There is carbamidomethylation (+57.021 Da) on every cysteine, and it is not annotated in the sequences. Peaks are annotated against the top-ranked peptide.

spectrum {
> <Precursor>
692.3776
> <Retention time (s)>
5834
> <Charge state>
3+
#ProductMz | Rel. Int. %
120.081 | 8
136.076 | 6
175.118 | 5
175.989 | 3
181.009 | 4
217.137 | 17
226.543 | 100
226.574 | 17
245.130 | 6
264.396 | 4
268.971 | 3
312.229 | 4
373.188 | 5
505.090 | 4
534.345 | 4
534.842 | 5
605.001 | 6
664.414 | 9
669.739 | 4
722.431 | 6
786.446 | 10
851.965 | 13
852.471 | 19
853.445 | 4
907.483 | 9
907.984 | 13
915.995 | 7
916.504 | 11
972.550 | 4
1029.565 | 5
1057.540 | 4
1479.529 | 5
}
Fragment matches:
y15++ iso1: 852.47
a2+: 217.14
y15++: 851.97
y16-NH3++ iso1: 907.98
y16++ iso1: 916.50
y14++: 786.45
y12++: 664.41
y16-NH3++: 907.48
immonium F: 120.08
y16++: 916.00
b2+: 245.13
b3+: 373.19
y1+: 175.12
Best candidate: MLQMEDFLGGVSIIPLRR
ID confidence: probable, 90%
Molecular formula: C92H155N25O25S2; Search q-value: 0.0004; Order not shown by the fragments: M1-L2, E5-D6, F7-R17

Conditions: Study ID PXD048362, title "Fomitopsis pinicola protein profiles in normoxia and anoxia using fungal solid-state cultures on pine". In terms of species, the sample is from Fomitopsis pinicola. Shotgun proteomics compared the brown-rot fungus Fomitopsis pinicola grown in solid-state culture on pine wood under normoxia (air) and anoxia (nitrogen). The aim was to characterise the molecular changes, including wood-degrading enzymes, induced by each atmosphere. Protease for the digest: trypsin. Tandem mass spectra were obtained on Orbitrap Exploris 480.